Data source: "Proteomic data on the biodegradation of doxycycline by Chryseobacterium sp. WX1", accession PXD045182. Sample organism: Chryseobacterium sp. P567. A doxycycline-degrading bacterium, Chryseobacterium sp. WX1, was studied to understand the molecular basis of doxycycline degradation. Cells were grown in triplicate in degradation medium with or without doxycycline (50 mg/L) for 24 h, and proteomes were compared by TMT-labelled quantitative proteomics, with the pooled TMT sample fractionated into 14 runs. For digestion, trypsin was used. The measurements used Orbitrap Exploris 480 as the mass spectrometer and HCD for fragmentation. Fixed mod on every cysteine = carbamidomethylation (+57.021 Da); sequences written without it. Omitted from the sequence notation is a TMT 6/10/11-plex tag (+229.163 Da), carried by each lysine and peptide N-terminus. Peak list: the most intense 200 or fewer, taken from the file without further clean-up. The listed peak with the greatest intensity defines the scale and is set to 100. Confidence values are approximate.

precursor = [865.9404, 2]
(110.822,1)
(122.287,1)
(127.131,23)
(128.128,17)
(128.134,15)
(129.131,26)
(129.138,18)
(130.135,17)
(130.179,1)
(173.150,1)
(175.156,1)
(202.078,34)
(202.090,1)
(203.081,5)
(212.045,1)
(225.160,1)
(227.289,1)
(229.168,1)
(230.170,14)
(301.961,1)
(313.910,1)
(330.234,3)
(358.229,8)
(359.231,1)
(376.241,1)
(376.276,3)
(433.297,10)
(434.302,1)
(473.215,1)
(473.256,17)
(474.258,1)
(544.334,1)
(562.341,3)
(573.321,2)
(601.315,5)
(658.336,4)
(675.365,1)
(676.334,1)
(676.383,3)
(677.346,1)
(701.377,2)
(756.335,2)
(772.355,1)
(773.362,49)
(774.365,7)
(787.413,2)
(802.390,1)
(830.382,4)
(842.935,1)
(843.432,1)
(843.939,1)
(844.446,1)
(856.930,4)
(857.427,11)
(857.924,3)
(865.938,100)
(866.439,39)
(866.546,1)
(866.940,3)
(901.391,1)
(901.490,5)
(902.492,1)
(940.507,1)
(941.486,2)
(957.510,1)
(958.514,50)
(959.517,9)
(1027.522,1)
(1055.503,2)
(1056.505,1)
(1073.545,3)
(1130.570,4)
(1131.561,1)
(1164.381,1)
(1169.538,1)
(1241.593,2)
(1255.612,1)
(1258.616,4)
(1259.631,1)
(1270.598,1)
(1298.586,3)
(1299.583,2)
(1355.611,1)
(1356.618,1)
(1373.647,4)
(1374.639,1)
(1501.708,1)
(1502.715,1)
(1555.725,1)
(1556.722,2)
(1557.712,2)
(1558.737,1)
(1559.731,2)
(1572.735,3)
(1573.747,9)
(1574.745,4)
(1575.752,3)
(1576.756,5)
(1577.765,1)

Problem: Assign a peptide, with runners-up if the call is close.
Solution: QDQGN[+0.9840]GPQNEGK - near certain

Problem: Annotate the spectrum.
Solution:
127.13  reporter
128.13  reporter
128.13  reporter
129.13  reporter
129.14  reporter
130.14  reporter
230.17  tag ion
330.23  a1
358.23  b1
359.23  b1 isotope
376.28  y1
433.30  y2
434.30  y2 isotope
473.26  b2
474.26  b2 isotope
544.33  y3-H2O
562.34  y3
573.32  a3
601.32  b3
658.34  b4
676.38  y4
756.34  b5-NH3
773.36  b5
774.37  b5 isotope
787.41  y5-NH3
802.39  a6
830.38  b6
856.93  parent-H2O²⁺
857.43  parent-NH3²⁺
857.92  parent-NH3²⁺ isotope
865.94  parent²⁺
866.44  parent²⁺ isotope
866.94  parent²⁺ 2nd isotope
901.49  y6
902.49  y6 isotope
940.51  y7-H2O
941.49  y7-NH3
958.51  y7
959.52  y7 isotope
1055.50  b8
1056.51  b8 isotope
1073.55  y8
1130.57  y9
1169.54  b9
1241.59  y10-NH3
1258.62  y10
1298.59  b10
1299.58  b10 isotope
1355.61  b11
1356.62  b11 isotope
1373.65  y11

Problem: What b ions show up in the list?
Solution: b1, b2, b3, b4, b5, b6, b8, b9, b10 and b11.